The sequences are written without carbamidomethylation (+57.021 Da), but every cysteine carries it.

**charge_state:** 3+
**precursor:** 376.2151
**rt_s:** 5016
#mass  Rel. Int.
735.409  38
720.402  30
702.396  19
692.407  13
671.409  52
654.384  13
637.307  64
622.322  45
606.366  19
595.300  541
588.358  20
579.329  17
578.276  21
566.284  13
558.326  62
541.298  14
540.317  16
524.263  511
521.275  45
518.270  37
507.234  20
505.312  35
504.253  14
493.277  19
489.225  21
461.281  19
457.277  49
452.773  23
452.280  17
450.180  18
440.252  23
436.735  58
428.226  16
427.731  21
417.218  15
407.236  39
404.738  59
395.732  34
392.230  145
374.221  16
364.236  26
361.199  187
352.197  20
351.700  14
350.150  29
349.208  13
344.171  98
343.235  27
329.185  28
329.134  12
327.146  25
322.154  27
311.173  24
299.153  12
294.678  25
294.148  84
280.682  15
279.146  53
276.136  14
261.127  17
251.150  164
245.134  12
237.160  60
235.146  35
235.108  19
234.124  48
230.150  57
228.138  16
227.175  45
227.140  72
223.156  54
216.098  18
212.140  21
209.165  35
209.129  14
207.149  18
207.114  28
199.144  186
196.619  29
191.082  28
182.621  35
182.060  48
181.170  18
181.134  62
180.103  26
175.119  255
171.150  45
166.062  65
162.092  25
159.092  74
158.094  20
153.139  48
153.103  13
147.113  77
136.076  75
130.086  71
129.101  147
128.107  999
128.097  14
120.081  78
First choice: [Acetyl]-VIHLTNLM[Oxidation]K
Assignment confidence: probable
Modified residues: acetylation on the N-terminus and oxidation on M8
Bond coverage: 8 of 8
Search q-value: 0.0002
Residues the ladder does not order: none
Explained peaks: y1-18 at 129.101 | b3 at 392.230 | y2 at 294.148 | y1 at 147.113 | y1-17 at 130.086 | y5-64 at 558.326 | b2-18 at 237.160 | y7-64^2 at 404.738 | y7^2 at 436.735 | y2-64 at 230.150 | y6-64 at 671.409 | y4-64 at 457.277 | y5 at 622.322 | a2 at 227.175 | y4 at 521.275 | y3 at 407.236 | y6 at 735.409 | b4 at 505.312 | b6 at 720.402 | b3^2 at 196.619 | y8^3 at 329.185 | y3-64 at 343.235 | a3 at 364.236 | b5-18^2 at 294.678 | y7-18^2 at 427.731 | b6-17^2 at 352.197 | b5-18 at 588.358 | y8-64^2 at 461.281 | b5 at 606.366 | y8^2 at 493.277 | b6-18 at 702.396 | b3-18 at 374.221 | y7-17^2 at 428.226 | y4-17 at 504.253 | b6-18^2 at 351.700 | y2-18 at 276.136 | a6 at 692.407

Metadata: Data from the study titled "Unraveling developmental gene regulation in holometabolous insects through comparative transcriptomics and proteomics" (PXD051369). The sample material stems from Bombyx mori. Peptides were produced with trypsin as the protease. Instrument used: Orbitrap Exploris 480. Fragmentation used: HCD.